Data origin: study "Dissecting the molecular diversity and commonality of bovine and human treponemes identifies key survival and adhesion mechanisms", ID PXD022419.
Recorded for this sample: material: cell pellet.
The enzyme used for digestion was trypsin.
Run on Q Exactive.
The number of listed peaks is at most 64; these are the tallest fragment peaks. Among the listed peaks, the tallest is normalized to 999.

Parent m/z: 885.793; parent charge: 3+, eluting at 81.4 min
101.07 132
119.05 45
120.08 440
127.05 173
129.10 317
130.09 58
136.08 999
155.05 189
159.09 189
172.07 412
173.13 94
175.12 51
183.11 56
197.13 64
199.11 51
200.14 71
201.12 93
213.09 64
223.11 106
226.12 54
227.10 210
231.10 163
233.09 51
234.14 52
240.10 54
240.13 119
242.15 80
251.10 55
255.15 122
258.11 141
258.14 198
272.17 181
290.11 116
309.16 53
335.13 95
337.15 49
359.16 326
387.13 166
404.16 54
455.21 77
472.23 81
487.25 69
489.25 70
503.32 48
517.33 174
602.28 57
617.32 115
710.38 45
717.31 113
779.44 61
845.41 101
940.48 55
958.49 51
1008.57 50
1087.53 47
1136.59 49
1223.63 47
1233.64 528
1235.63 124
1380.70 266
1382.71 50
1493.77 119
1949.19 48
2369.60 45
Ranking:
  GNYSLGVTEQIIFPEIDFDKIEK - 90%
Modifications: none
Molecular formula: C122H187N27O39
Calculated monoisotopic mass: 2654.3479 Da
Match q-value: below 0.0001
Measured neutral mass: 2654.357 Da
Order not fixed by the main ion series: G1-N2, S4-I11, E15-D17, F18-D19, K20-K23
Labelled peaks: y4 517.33, y6 779.44, y9 1136.59, y10 1233.64, y10++ 617.32, y11 1380.70, y12 1493.77, b2 172.07, b3 335.13, y1-H2O 129.10, y1-NH3 130.09, y2-H2O 258.14, b2-NH3 155.05, b4-H2O 404.16, int. SL-CO 173.13, int. SL-H2O 183.11, int. PE-CO 199.11, int. SL 201.12, int. TE-H2O 213.09, int. YS-CO 223.11, int. PE 227.10, int. TE 231.10, int. YS-H2O 233.09, int. EQ-H2O 240.10, int. QI 242.15, int. YS 251.10, int. EQ 258.11, int. TEQ 359.16, int. PEID 455.21, int. PEIDF 602.28, int. PEIDFD 717.31, imm. Q 101.07, imm. F 120.08, imm. Y 136.08